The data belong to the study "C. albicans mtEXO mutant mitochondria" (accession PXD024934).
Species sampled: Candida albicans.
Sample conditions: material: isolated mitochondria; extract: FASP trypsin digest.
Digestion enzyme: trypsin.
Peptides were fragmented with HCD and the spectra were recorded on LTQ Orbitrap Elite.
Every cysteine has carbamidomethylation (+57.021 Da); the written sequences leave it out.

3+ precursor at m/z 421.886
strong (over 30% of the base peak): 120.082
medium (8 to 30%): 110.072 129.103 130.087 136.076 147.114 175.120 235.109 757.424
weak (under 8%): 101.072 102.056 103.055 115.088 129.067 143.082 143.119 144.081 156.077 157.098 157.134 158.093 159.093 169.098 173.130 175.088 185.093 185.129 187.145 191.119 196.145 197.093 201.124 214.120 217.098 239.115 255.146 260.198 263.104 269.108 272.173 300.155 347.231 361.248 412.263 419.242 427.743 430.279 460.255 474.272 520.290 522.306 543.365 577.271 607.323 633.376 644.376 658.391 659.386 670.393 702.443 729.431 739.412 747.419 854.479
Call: FDFPSATHTIK (confidence 99%)
Mods: none | Share of listed intensity explained: 53% | Bond coverage: 7 of 10 | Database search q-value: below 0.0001 | Protein: Aspartate--tRNA ligase (CAALFM_C104030WA, A0A1D8PD81) | Taxon: Candida albicans
Ion assignments: 120.082 imm. F, 235.109 a2, 110.072 imm. H, 147.114 y1, 129.103 y1-H2O, 757.424 y7, 130.087 y1-NH3, 263.104 b2, 427.743 y8 2+, 854.479 y8, 157.098 internal-PS-CO, 670.393 y6, 185.093 internal-PS, 239.115 internal-TH, 260.198 y2, 739.412 y7-H2O, 361.248 y3